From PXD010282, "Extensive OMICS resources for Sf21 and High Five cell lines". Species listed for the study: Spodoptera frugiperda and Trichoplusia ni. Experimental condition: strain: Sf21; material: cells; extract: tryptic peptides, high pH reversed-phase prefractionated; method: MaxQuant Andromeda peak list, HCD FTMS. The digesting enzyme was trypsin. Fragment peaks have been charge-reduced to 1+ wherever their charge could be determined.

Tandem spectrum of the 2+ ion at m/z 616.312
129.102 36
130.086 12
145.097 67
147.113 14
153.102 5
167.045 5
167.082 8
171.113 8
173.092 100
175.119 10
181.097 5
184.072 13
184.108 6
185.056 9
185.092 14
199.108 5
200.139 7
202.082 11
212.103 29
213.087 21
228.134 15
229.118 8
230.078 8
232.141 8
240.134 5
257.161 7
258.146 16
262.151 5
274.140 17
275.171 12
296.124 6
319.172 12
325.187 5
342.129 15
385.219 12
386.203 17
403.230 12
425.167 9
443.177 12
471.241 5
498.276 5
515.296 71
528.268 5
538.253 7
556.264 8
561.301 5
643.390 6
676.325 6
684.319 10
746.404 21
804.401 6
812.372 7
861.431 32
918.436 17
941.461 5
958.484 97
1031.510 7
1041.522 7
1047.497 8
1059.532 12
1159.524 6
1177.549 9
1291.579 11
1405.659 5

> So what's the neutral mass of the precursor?
Mass (neutral) 1230.609 Da, computed as (m/z − 1.00728) × 2.

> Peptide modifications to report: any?
No reportable modification.

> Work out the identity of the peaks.
b2+ (173.092), y8+ (958.484), a2+ (145.097), y1-H2O+ (129.102), y7+ (861.431), int(PD) (213.087), y6+ (746.404), b3+ (274.140), y3-NH3+ (386.203), y2-NH3+ (258.146), int(PDE) (342.129), int(PD-CO) (185.092), y1+ (147.113), y1-NH3+ (130.086), y9+ (1059.532), y3-H2O+ (385.219), int(TPDE) (443.177), y2+ (275.171), y3+ (403.230), int(PDETLQ) (684.319), int(PDETL) (556.264), int(TP-CO) (171.113), y2-H2O+ (257.161), y9-H2O+ (1041.522), int(TP-H2O) (181.097), int(TP) (199.108), y8-NH3+ (941.461)

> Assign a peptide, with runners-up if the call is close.
TATPDETLQQK (confidence 0.99)

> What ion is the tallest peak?
m/z 173.092 represents b2+, namely the first 2 residues (TA), charge 1+.